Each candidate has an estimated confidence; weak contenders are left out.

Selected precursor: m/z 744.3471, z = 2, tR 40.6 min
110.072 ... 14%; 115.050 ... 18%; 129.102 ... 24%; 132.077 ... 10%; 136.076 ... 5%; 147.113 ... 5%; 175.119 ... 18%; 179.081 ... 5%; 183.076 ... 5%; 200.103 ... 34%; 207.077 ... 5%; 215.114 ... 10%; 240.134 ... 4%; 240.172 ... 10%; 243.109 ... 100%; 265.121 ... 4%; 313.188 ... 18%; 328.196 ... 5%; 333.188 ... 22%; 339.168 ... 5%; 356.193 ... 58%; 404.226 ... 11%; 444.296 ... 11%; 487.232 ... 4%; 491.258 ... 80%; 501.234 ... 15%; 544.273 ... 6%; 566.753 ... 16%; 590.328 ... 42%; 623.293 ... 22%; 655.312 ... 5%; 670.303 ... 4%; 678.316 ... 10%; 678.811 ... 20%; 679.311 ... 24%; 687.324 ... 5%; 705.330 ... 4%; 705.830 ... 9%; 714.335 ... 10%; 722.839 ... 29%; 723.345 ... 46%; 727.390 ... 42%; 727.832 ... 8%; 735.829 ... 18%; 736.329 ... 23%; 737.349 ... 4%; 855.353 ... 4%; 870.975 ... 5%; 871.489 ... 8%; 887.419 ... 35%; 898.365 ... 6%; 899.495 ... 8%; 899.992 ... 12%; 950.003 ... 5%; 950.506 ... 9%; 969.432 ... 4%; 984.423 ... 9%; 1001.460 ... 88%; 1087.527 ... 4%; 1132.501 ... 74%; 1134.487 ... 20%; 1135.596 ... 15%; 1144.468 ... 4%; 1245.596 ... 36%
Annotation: [(175.119, "y1"), (333.188, "y3"), (404.226, "y4"), (491.258, "y5"), (590.328, "y6"), (727.390, "y7"), (887.419, "y8"), (1001.460, "y9"), (501.234, "y9++"), (1132.501, "y10"), (566.753, "y10++"), (1245.596, "y11"), (623.293, "y11++"), (687.324, "y12++"), (115.050, "b1"), (243.109, "b2"), (356.193, "b3"), (487.232, "b4"), (898.365, "b7"), (984.423, "y9-NH3"), (678.316, "y12-H2O++"), (678.811, "y12-NH3++"), (339.168, "b3-NH3"), (215.114, "a2"), (328.196, "a3"), (735.829, "precursor-NH3++"), (110.072, "Imm-H"), (679.311, "y12-NH3++ iso1"), (736.329, "precursor-NH3++ iso1")]
Call: [+43.0058]-AQLMNC[+57.0215]HVSAGTR, 0.99
Modifications: carbamylation on the N-terminus and carbamidomethylation on C6; Calculated mass: 1486.6769 Da; Bonds covered: 11 of 12; Protein match: Nucleus accumbens-associated protein 1 (NACC1, Q96RE7); Species: Homo sapiens

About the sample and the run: Species: Homo sapiens. Experimental condition: strain: U2OS; treatment: hydroxyurea; time: 2 h; extract: His10-SUMO-2 conjugate purification (denaturing). Enzyme: trypsin. Peptides were fragmented with HCD.